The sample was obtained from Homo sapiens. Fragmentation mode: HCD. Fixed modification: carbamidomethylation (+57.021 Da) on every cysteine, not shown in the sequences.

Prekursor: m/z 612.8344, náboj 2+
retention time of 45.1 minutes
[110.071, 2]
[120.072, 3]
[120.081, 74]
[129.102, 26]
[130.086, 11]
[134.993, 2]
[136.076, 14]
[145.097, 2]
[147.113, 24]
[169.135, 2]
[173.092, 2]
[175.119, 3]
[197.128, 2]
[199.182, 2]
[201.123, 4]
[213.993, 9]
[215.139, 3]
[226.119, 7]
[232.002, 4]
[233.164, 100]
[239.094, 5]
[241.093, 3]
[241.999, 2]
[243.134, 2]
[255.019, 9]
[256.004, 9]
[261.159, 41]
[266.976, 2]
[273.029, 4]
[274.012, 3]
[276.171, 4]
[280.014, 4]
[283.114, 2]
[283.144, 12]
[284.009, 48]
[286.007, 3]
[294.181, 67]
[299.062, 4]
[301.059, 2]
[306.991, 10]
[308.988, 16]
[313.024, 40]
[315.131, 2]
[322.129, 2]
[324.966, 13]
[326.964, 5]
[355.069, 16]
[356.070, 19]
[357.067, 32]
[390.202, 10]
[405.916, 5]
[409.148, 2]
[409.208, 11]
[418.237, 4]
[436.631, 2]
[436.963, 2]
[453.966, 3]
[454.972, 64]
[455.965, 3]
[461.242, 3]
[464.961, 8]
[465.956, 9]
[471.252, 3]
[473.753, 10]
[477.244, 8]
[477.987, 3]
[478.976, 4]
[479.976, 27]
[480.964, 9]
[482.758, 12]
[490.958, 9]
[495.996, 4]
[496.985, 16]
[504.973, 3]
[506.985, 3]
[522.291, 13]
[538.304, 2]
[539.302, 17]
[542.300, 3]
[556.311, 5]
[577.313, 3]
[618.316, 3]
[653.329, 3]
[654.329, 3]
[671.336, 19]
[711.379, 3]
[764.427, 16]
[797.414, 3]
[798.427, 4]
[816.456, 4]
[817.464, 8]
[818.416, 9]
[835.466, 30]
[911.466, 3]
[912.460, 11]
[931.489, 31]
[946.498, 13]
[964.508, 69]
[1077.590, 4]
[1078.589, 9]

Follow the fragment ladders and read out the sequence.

The precursor ion at m/z 612.8344 carries charge 2+, so its neutral mass is 1223.654 Da.

The y series is read from the C-terminus and starts from water plus a proton (19.018):
y1 147.113: +128.095 = K
y2 294.181: +147.068 = F
y3 409.208: +115.027 = D
y4 522.291: +113.083 = L/I
y6 764.427: +242.136 = a mass that would fit E + L/I, or K + N
y7 835.466: +71.039 = A
y8 964.508: +129.042 = E
y9 1077.590: +113.082 = L/I
Gap between the last y ion and the whole peptide (MH+): 147.07 = F

Start at 1.007 (a proton) and follow the b series from the N-terminus:
b2 261.159: +260.152 = a mass that would fit F + L/I
b3 390.202: +129.043 = E
b4 461.242: +71.040 = A
b? 816.456: +355.214 = a gap, not read here
b? 931.489: +115.033 = D
From the last b ion to the whole peptide (MH+, less water): 275.16 = a mass that would fit F + K

Putting the steps together: FLEA[242.136]LDFK. This is not a full sequence. Any L could be I.

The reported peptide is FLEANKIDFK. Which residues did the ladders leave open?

Gap 242.136 -> NK (242.138)
The peptide's calculated mass is 1223.655 Da.

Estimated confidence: very strong, 99%
Fragment ions: 147.113 [y_1 +K] | 294.181 [y_2 +F] | 409.208 [y_3 +D] | 522.291 [y_4 +I] | 764.427 [y_6 +NK] | 835.466 [y_7 +A] | 418.237 [y_7(2+)] | 964.508 [y_8 +E] | 482.758 [y_8(2+)] | 1077.590 [y_9 +L] | 539.302 [y_9(2+)] | 261.159 [b_2 +FL] | 390.202 [b_3 +E] | 461.242 [b_4 +A] | 816.456 [b_7 +NKI] | 931.489 [b_8 +D] | 129.102 [y_1-H2O] | 130.086 [y_1-NH3] | 276.171 [y_2-H2O] | 817.464 [y_7-H2O] | 946.498 [y_8-H2O] | 473.753 [y_8-H2O(2+)] | 233.164 [a_2] | 215.139 [internal LE-CO] | 243.134 [internal LE] | 315.131 [internal EAN] | 471.252 [internal NKID] | 120.081 [Imm-F]